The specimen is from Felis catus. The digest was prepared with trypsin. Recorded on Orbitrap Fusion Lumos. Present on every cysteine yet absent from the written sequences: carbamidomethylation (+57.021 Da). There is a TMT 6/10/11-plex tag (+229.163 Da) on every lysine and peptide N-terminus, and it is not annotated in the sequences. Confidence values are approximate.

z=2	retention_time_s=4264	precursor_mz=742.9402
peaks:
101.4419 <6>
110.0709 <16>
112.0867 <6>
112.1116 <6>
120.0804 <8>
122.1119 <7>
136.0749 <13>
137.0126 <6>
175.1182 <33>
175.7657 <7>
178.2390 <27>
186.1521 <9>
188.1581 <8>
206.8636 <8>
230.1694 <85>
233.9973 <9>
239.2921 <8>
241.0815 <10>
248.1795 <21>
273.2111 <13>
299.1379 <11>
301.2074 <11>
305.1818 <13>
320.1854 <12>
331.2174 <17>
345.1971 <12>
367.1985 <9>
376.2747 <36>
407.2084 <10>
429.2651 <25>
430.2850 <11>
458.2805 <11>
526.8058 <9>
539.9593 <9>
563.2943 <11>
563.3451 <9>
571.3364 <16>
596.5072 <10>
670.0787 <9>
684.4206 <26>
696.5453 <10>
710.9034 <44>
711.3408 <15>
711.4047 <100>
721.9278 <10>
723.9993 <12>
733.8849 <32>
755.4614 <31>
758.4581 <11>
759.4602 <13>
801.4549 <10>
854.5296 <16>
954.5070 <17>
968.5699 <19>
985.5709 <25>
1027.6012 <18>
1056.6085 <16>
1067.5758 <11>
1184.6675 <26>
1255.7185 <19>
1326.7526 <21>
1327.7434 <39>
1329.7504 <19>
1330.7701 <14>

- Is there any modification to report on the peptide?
  No, none to report.

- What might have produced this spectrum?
  AQAALAVNISAAR - very strong, 99%

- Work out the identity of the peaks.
  112.09 -> imm(R-NH3) | 175.12 -> y1 | 230.17 -> whole tag | 273.21 -> a1 | 301.21 -> b1 | 429.27 -> b2 | 571.34 -> b4 | 684.42 -> b5 | 755.46 -> b6 | 801.45 -> y8 | 854.53 -> b7 | 968.57 -> b8 | 985.57 -> y10 | 1056.61 -> y11 | 1184.67 -> y12

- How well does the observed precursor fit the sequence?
  Calculated m/z: 742.9410; error: -1.0 ppm.

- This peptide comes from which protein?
  Chaperonin containing TCP1 subunit 6A (CCT6A, A0ABI7XM07), residues 16 to 28.